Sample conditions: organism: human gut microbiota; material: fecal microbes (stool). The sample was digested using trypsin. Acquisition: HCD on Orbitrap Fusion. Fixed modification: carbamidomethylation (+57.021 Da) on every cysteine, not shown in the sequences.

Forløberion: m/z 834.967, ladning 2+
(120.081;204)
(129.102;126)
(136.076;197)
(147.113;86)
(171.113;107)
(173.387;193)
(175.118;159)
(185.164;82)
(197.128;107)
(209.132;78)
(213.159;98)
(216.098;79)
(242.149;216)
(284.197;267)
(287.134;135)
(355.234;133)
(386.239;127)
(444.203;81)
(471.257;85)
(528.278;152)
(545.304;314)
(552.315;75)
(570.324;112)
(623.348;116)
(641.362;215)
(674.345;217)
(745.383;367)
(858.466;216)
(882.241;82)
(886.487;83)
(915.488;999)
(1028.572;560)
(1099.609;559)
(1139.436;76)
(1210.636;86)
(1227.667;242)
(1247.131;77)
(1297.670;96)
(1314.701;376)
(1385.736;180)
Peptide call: IGIASQALGLAEGALER (99%)
Modifications: none
Bonds covered: 12 of 16
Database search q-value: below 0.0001
Order taken from the database: I1-G2, G13-E16
Identified fragments: 171.113 is b2+, 175.118 is y1+, 216.098 is int SQ, 242.149 is int GIA, 284.197 is b3+, 287.134 is y2-NH3+, 355.234 is b4+, 471.257 is y4-NH3+, 528.278 is y5-NH3+, 545.304 is y5+, 552.315 is b6-H2O+, 570.324 is b6+, 623.348 is b7-H2O+, 641.362 is b7+, 674.345 is y6+, 745.383 is y7+, 858.466 is y8+, 915.488 is y9+, 1028.572 is y10+, 1099.609 is y11+, 1210.636 is y12-NH3+, 1227.667 is y12+, 1297.670 is y13-NH3+, 1314.701 is y13+, 1385.736 is y14+